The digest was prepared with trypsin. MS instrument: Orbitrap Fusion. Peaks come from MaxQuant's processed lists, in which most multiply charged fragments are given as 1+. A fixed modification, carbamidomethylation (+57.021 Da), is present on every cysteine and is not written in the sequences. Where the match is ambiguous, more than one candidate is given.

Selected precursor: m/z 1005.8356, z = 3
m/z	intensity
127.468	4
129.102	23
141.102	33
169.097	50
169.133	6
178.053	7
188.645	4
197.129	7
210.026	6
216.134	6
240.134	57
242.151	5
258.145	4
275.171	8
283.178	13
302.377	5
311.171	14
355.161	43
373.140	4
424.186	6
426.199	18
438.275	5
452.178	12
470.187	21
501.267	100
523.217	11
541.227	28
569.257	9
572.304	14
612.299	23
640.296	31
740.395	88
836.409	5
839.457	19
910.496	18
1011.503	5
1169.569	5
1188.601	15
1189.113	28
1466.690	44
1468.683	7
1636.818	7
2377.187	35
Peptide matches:
#1 APAADDVPVLQEQSKPAESAGDVPAAPEQK [0.99]
Molecular formula: C129H207N35O48; Calculated mass: 3014.4833 Da; Error: +0.6 ppm; Backbone bonds with an ion: 15 of 29; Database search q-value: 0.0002; Residues the ladder does not order: A1-P2, P8-V9, L10-K15, P16-E18, S19-A20, G21-D22, P24-A25, P27-E28, Q29-K30
Labelled peaks:
y2+	275.17
y4+	501.27
y5+	572.30
y7+	740.40
y8+	839.46
y10+	1011.50
y12+	1169.57
y15+	1466.69
y23++	1188.60
b2+	169.10
b3+	240.13
b4+	311.17
b5+	426.20
b6+	541.23
b7+	640.30
b9+	836.41
y1-H2O+	129.10
y2-NH3+	258.15
b6-H2O+	523.22
a2+	141.10
a4+	283.18
a7+	612.30
VP-CO internal	169.13
VP internal	197.13
SK internal	216.13
LQ internal	242.15
PEQ internal	355.16
PAADD internal	470.19
PAADDV internal	569.26
y23++ isotope	1189.11